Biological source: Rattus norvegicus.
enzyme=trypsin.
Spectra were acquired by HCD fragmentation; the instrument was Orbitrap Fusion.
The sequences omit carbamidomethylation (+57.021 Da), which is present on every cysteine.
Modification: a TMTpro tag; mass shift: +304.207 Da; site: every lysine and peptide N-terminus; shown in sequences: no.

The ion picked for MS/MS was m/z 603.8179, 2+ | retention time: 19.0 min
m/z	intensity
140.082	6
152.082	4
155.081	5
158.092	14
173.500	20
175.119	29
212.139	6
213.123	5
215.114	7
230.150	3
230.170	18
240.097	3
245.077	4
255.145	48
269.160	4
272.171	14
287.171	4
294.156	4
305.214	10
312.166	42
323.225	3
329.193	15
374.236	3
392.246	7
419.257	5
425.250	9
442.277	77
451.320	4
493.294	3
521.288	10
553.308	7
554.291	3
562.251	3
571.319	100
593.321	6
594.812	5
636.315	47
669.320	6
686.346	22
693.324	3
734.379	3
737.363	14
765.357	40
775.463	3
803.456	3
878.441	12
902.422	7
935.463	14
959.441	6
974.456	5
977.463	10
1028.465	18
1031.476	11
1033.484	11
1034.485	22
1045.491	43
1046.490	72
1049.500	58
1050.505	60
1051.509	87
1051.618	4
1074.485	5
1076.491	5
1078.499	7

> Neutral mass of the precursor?
It is 1205.621 Da, since (m/z − 1.00728) × 2 gives that value.

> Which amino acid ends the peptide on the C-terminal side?
Arginine, R.

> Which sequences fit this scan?
SEDELGPR, probability 0.99

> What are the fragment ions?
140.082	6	?
152.082	4	?
155.081	5	int GP
158.092	14	y1-NH3
173.500	20	?
175.119	29	y1
212.139	6	?
213.123	5	?
215.114	7	?
230.150	3	?
230.170	18	?
240.097	3	?
245.077	4	int ED
255.145	48	y2-NH3
269.160	4	?
272.171	14	y2
287.171	4	?
294.156	4	?
305.214	10	tag ion
312.166	42	y3-NH3
323.225	3	?
329.193	15	y3
374.236	3	?
392.246	7	b1
419.257	5	?
425.250	9	y4-NH3
442.277	77	y4
451.320	4	?
493.294	3	a2
521.288	10	b2
553.308	7	y5-H2O
554.291	3	y5-NH3
562.251	3	?
571.319	100	y5
593.321	6	?
594.812	5	precursor-H2O++
636.315	47	b3
669.320	6	y6-NH3
686.346	22	y6
693.324	3	?
734.379	3	?
737.363	14	a4
765.357	40	b4
775.463	3	?
803.456	3	?
878.441	12	b5
902.422	7	?
935.463	14	b6
959.441	6	?
974.456	5	?
977.463	10	?
1028.465	18	?
1031.476	11	?
1033.484	11	?
1034.485	22	?
1045.491	43	?
1046.490	72	?
1049.500	58	?
1050.505	60	?
1051.509	87	?
1051.618	4	?
1074.485	5	?
1076.491	5	?
1078.499	7	?

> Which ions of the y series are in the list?
y1, y2, y3, y4, y5 and y6.